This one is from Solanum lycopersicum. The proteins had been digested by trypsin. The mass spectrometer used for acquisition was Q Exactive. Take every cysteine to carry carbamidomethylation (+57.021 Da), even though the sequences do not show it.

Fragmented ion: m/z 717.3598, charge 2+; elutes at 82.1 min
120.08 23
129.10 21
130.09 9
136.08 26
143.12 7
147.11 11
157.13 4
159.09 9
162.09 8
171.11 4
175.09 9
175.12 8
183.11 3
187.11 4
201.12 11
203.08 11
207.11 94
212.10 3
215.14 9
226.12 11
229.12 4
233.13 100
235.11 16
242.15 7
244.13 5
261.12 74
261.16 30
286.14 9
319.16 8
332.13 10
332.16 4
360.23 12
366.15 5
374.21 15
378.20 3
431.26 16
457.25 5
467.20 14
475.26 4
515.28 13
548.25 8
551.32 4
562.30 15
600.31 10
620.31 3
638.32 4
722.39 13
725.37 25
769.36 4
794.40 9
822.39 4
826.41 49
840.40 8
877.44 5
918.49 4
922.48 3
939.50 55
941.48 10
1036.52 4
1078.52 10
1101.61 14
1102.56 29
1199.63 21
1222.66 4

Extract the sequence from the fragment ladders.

Precursor neutral mass is 1432.705 Da (m/z 717.3598, charge state 2+).

y ladder (C-terminus first), start = water + proton (19.018):
y1 147.11: +128.09 = K
y2 261.16: +114.05 = N
y3 360.23: +99.07 = V
y4 431.26: +71.03 = A
y5 562.30: +131.04 = M
y6 725.37: +163.07 = Y
y7 826.41: +101.04 = T
y8 939.50: +113.09 = L/I
y9 1102.56: +163.06 = Y
y10 1199.63: +97.07 = P
Between the last y ion and the whole peptide (MH+): 234.08 = a gap (could be A + Y, or F + S, or M(+15.99) + S, in either order)

The b ladder begins at 1.007 (a proton) and is read from the N-terminus:
b2 235.11: +234.10 = a gap (could be A + Y, or F + S, or H + P, in either order)
b3 332.16: +97.05 = P

What the steps support is {234.10}PYLTYMAVNK; they leave the rest open. Mass does not tell L from I, so L stands for either.

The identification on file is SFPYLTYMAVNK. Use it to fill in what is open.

234.10 = SF (calculated 234.100)
Whole peptide: calculated 1432.706 Da, measured 1432.705.

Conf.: 99%
Interpreted peaks: y1 at 147.11, y2 at 261.16, y3 at 360.23, y4 at 431.26, y5 at 562.30, y6 at 725.37, y7 at 826.41, y8 at 939.50, y9 at 1102.56, y10 at 1199.63, y10^2 at 600.31, b2 at 235.11, b3 at 332.16, y1-H2O at 129.10, y1-NH3 at 130.09, y2-NH3 at 244.13, y8-NH3 at 922.48, a2 at 207.11, AV-CO internal at 143.12, AV internal at 171.11, MA-CO internal at 175.09, MA internal at 203.08, LT internal at 215.14, PY-CO internal at 233.13, PY internal at 261.12, YMA internal at 366.15, PYL internal at 374.21, YLT internal at 378.20, TYMA internal at 467.20, PYLT internal at 475.26, PYLTY internal at 638.32, PYLTYM internal at 769.36, F immonium at 120.08, Y immonium at 136.08